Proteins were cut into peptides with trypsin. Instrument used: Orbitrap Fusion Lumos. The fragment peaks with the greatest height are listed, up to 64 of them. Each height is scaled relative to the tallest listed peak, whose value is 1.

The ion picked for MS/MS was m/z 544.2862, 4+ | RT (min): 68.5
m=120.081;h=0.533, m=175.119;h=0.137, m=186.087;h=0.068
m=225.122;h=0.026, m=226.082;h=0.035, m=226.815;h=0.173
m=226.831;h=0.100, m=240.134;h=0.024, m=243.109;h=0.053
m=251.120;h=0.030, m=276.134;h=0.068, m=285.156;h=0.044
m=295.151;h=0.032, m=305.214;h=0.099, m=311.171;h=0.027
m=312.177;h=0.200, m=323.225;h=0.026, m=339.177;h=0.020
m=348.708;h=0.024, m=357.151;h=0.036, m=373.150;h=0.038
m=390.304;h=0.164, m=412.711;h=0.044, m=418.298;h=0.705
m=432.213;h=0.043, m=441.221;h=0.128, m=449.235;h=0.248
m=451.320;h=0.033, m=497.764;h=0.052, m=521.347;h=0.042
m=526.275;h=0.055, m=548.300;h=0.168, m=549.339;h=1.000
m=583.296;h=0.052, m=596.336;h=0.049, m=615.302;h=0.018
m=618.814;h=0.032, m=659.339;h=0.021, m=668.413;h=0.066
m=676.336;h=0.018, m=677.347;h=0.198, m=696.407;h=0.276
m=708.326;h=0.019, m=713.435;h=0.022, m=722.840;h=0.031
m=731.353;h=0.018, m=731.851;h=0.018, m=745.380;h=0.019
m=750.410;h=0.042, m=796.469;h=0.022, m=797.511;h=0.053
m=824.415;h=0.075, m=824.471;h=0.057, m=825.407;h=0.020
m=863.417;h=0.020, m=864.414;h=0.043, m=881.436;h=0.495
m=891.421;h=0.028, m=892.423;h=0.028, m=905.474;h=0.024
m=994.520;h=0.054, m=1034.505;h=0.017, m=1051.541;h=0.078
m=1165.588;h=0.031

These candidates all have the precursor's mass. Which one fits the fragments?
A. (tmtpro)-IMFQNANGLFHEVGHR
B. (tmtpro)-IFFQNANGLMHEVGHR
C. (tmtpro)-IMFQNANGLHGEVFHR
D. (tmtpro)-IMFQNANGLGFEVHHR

D, that is, (tmtpro)-IMFQNANGLGFEVHHR.

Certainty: very high, 99%
Marked peaks:
120.08: immonium F
175.12: y1
186.09: int(NA)
225.12: y3++
243.11: int(QN)
276.13: int(FQ)
285.16: int(NGL)
295.15: y2-NH3
305.21: tag ion
312.18: y2
339.18: y5++
357.15: int(NANG)
390.30: a1
412.71: y6++
418.30: b1
432.21: y3-NH3
441.22: y7++
449.24: y3
497.76: y8++
521.35: a2
526.28: y9++
548.30: y4
549.34: b2
583.30: y10++
618.81: y11++
659.34: y5-H2O
668.41: a3
677.35: y5
696.41: b3
731.35: y13-NH3++
731.85: y13-NH3++ isotope
796.47: a4
824.42: y6
824.47: b4
864.41: y7-NH3
881.44: y7
994.52: y8
1051.54: y9
1165.59: y10